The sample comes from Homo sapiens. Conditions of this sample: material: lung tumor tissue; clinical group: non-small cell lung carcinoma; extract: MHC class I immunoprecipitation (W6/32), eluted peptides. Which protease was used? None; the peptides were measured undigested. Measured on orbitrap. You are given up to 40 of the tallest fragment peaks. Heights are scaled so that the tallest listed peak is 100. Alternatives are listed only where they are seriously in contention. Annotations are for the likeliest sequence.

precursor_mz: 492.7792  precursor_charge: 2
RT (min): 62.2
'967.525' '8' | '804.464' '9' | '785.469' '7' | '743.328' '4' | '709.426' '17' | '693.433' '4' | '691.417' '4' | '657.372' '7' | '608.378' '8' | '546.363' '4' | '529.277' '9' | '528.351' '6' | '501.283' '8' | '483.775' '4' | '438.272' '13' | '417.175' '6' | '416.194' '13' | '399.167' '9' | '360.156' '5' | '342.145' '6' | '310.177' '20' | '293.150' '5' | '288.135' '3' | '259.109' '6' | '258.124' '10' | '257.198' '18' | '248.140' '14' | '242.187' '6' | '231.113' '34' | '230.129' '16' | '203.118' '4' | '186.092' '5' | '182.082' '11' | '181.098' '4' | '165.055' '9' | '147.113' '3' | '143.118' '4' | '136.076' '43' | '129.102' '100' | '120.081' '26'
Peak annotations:
y1 +Y: 182.082
y2 +K: 310.177
y3 +K: 438.272
y5 +GI: 608.378
y6 +T: 709.426
y2-NH3: 293.150
y6-H2O: 691.417
b2-H2O: 258.124
b2-NH3: 259.109
b3-NH3: 360.156
b4-H2O: 416.194
b4-NH3: 417.175
b5-H2O: 529.277
b6-H2O: 657.372
b7-H2O: 785.469
a2: 248.140
precursor-H2O^2: 483.775
internal IK: 242.187
internal KK: 257.198
imm F: 120.081
imm Y: 136.076
Peptide candidates:
1. QFTGIKKY (0.99)
Modifications: none | Precursor error: -0.2 ppm | Bond coverage: 5 of 7 | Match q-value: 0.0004 | Protein match: ATP synthase F(0) complex subunit k, mitochondrial (ATP5MK, Q96IX5) | Taxon: Homo sapiens | Measured neutral mass: 983.544 Da | Residues the ladder does not order: Q1-F2, G4-I5